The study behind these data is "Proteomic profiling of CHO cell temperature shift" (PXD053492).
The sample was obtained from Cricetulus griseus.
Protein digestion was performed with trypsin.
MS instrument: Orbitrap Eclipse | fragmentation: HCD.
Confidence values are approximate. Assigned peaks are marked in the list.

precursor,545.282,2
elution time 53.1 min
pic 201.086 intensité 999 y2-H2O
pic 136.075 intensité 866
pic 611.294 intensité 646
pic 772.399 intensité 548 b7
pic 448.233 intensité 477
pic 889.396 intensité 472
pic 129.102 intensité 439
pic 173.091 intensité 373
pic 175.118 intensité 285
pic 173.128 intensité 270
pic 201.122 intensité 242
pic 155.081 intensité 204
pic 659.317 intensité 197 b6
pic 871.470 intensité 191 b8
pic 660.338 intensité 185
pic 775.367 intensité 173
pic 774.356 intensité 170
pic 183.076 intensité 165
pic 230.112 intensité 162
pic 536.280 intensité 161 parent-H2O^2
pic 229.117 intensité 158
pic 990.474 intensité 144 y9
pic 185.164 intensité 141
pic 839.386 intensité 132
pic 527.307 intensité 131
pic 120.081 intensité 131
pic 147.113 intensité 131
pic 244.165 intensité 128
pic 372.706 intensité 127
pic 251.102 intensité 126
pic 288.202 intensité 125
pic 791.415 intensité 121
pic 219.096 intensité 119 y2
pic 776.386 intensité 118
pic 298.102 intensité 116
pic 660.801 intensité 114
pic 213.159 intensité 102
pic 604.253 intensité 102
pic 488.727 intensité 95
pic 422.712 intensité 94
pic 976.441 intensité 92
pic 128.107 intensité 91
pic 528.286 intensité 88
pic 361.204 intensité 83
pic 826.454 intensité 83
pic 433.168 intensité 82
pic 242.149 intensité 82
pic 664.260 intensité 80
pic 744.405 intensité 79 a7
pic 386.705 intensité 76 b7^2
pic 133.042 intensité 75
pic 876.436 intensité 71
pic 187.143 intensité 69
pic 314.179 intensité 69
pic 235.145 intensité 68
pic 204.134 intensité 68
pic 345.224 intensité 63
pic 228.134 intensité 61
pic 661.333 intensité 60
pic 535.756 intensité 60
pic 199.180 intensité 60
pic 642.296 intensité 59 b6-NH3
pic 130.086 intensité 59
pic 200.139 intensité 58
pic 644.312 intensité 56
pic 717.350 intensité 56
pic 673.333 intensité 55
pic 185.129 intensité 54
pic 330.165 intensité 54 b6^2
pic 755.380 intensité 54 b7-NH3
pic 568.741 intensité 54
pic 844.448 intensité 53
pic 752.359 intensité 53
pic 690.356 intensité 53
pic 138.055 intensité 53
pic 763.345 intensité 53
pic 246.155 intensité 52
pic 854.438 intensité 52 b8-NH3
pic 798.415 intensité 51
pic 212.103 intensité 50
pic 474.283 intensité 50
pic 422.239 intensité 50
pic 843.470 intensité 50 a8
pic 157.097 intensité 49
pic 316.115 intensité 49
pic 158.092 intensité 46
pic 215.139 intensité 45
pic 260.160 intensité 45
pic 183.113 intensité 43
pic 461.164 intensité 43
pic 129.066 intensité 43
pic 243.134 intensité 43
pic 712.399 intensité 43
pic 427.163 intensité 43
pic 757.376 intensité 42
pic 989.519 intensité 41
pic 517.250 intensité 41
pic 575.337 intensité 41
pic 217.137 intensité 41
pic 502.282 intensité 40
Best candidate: VKEGMNIVEA (very low)
Precursor neutral mass: 1088.549 Da